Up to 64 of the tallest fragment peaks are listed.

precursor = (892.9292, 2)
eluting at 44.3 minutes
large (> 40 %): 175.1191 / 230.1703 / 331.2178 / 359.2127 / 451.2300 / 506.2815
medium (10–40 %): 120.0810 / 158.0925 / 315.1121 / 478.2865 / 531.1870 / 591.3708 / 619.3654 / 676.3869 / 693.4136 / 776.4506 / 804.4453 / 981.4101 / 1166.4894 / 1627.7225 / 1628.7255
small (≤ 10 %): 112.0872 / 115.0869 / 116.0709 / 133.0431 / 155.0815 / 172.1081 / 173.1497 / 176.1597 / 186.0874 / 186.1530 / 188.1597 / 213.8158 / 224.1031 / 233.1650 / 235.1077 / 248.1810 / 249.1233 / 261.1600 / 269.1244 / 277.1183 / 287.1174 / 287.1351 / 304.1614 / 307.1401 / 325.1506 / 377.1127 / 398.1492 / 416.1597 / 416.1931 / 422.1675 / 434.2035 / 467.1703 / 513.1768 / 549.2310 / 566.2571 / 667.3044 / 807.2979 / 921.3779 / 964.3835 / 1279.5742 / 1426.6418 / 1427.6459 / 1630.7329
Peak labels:
y1 175.12
y2 304.16
y3 451.23
y4 566.26
y5 667.30
y8 981.41
y10 1166.49
y11 1279.57
y12 1426.64
b1 359.21
b2 506.28
b3 619.37
b4 676.39
b5 804.45
y1-NH3 158.09
y2-NH3 287.14
y3-NH3 434.20
y4-NH3 549.23
y8-NH3 964.38
a1 331.22
a2 478.29
a3 591.37
a5 776.45
internal PG 155.08
internal GQ 186.09
internal FI-CO 233.17
internal FE-CO 249.12
internal FI 261.16
internal FE 277.12
internal PGC(cam) 315.11
internal C(cam)TD 377.11
internal PGC(cam)T 416.16
internal PGC(cam)TD 531.19
imm R-NH3 112.09
imm F 120.08
imm C(cam) 133.04
whole tag 230.17
y12 iso1 1427.65
Assignment: (tmt)-EFIGQPGC(cam)TDFER (99%)
Modified residues: a TMT 6/10/11-plex tag on the N-terminus and carbamidomethylation on C8; Chemical formula: C75[13C]4H118N19[15N]O25S; Calculated mass: 1783.8402 Da; Mass error: +2.0 ppm; Explained intensity: 83%; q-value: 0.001; Source protein: DNA-(apurinic or apyrimidinic site) endonuclease (APE1, O97240); Species: Plasmodium falciparum; Order not shown by the fragments: P6-C8

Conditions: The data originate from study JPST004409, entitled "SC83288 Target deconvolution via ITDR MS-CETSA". Origin (species): Plasmodium falciparum. Target deconvolution of the antimalarial compound SC83288 in live Plasmodium falciparum using isothermal dose-response mass spectrometry cellular thermal shift assay (ITDR-MS-CETSA). Cells were treated with a 10-point drug concentration range plus DMSO, heated at one of four temperatures (37, 50, 55, 60 °C), and the dose series was multiplexed by TMT labelling and split into 20 high-pH fractions per temperature. Conditions of this sample: run type: fraction series; material: live cells; treatment: SC83288 dose series and vehicle (DMSO); thermal challenge temperature: 37 °C; TMT channels: 10-point SC83288 concentration range and DMSO; fraction: 8. The peptides come from proteins digested with trypsin. Instrument and fragmentation method: Q Exactive, HCD.